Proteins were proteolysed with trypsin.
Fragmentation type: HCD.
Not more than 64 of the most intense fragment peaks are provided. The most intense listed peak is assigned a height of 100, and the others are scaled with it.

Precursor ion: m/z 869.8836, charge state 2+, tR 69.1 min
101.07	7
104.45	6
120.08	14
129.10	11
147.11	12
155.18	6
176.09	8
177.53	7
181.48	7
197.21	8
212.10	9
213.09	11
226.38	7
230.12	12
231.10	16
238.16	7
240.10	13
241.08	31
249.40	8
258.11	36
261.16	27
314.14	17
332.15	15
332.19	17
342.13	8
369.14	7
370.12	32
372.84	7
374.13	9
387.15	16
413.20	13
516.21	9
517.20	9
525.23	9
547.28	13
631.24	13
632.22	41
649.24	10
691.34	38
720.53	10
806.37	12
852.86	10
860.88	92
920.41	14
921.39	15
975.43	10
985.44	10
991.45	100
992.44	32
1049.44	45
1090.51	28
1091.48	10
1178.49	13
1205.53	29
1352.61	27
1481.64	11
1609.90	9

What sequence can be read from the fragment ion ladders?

Since the precursor at m/z 869.8836 has charge 2+, its neutral mass is 1737.753 Da.

Reading from the C-terminal end, the y series starts at water plus a proton (19.018):
y1 147.11: +128.09 = K
y2 261.16: +114.05 = N
y3 332.19: +71.03 = A
y5 547.28: +215.09 = possibly N + T, or Q + S
y7 691.34: +144.06 = possibly G + S
y8 806.37: +115.03 = perhaps D
y9 920.41: +114.04 = N
y10 991.45: +71.04 = A
y11 1090.51: +99.06 = V
y12 1205.53: +115.02 = D
y13 1352.61: +147.08 = F
y14 1481.64: +129.03 = E
MH+ exceeds the last y ion by 257.12, corresponding to possibly A + W, or E + K, or E + Q

In the b series, reading runs from the N-terminus and begins at a proton (1.007):
b2 258.11: +257.10 = possibly A + W, or C(+57.02) + P, or E + Q
b3 387.15: +129.04 = E
b5 649.24: +262.09 = possibly D + F, or M + M

Reading, N- to C-terminus: [257.10 Da]EFDVAN[115.03 Da][144.06 Da][215.09 Da]ANK (unresolved stretches are given as masses).

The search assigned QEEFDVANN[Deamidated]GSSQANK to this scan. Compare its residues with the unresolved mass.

Gap 257.10 -> QE (257.101)
Gap 115.03 -> N[Deamidated] (115.027)
Gap 144.06 -> GS (144.053)
Gap 215.09 -> SQ (215.091)
Total: 1737.744 Da calculated, 1737.753 Da from the precursor.

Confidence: 98%
Peak annotations: a1 (101.07), imm(F) (120.08), y1-H2O (129.10), y1 (147.11), a2 (230.12), b2-H2O (240.10), b2-NH3 (241.08), b2 (258.11), y2 (261.16), y3 (332.19), b3-H2O (369.14), b3-NH3 (370.12), NN[Deamidated]GS internal (374.13), b3 (387.15), b4-H2O (516.21), b4-NH3 (517.20), y5 (547.28), b5-H2O (631.24), b5-NH3 (632.22), b5 (649.24), y7 (691.34), y8 (806.37), p-H2O 2+ (860.88), y9 (920.41), y10 (991.45), y11 (1090.51), y12 (1205.53), y13 (1352.61), y14 (1481.64)